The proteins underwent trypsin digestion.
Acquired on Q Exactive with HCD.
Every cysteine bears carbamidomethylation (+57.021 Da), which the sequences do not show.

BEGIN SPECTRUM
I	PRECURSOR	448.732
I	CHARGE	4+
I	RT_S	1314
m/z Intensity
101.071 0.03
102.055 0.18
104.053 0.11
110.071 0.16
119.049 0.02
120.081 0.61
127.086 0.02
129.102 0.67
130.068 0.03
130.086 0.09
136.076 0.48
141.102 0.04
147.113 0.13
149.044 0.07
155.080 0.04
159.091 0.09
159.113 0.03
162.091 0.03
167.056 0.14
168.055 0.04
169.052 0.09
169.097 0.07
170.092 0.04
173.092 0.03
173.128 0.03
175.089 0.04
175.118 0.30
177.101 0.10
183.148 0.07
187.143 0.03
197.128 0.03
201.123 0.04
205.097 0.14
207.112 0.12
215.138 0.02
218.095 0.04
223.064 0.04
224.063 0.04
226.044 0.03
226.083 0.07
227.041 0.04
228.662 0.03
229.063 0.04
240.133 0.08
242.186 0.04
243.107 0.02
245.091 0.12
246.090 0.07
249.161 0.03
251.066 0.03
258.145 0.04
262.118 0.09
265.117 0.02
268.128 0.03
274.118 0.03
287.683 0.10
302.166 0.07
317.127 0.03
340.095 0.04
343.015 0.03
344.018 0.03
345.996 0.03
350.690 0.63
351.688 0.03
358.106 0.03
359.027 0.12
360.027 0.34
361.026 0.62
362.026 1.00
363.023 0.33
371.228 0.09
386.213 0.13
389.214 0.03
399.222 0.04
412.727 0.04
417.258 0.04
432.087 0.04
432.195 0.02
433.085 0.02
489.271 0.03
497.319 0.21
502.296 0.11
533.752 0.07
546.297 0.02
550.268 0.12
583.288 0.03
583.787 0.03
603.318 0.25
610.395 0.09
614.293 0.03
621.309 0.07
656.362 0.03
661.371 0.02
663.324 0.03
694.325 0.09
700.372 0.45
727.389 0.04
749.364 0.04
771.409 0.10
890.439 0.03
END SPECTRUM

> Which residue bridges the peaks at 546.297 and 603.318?
Between the peaks lies a gap of 57.021, matching glycine (G), for which the residue mass is 57.021.

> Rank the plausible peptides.
LKEIYENMAPGENKR, 0.99

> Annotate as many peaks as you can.
175.118 (y1); 417.258 (y3); 546.297 (y4); 603.318 (y5); 302.166 (y5^2+); 700.372 (y6); 350.690 (y6^2+); 771.409 (y7); 242.186 (b2); 371.228 (b3); 317.127 (internal NMA); 102.055 (Imm-E); 104.053 (Imm-M); 136.076 (Imm-Y)

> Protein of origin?
26S proteasome non-ATPase regulatory subunit 2 (PSMD2, Q13200), residues 106 to 120.